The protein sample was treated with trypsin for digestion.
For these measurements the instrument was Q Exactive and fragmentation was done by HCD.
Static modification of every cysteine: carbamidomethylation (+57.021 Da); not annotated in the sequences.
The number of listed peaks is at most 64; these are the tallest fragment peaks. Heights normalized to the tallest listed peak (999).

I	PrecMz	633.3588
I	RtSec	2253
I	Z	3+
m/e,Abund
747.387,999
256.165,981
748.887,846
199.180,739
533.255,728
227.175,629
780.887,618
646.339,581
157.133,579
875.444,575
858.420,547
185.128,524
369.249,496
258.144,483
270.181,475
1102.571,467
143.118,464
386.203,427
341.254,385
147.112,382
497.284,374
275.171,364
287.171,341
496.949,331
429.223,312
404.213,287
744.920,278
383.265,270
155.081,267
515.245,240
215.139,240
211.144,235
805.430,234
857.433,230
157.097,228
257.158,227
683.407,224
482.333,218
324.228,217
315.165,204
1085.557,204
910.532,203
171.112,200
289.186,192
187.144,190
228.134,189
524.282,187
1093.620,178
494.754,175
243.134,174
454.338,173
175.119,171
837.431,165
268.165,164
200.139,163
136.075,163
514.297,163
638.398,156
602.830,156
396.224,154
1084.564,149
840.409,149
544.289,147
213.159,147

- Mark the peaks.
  {"int(IG-CO)": 143.118, "y1+": 147.112, "b2+": 157.097, "int(IG)": 171.112, "int(TL-CO)": 187.144, "int(II-CO)": 199.180, "int(VI)": 213.159, "int(TL)": 215.139, "int(II)": 227.175, "int(GIG)": 228.134, "int(LE)": 243.134, "b3+": 256.165, "y2-H2O+": 257.158, "y2-NH3+": 258.144, "int(GVI)": 270.181, "y2+": 275.171, "int(IGSG)": 315.165, "a4+": 341.254, "b4+": 369.249, "int(GVII)": 383.265, "y3-H2O+": 386.203, "y3+": 404.213, "y7-H2O++": 429.223, "a5+": 454.338, "b5+": 482.333, "y4-H2O+": 515.245, "y4+": 533.255, "y5+": 646.339, "b8+": 683.407, "y6+": 747.387, "y7-H2O+": 857.433, "y7-NH3+": 858.420, "y7+": 875.444, "b11+": 910.532, "y10-H2O+": 1084.564, "y10+": 1102.571}

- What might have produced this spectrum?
  1) VGVIIGSGIGGIQTLEEQK	0.99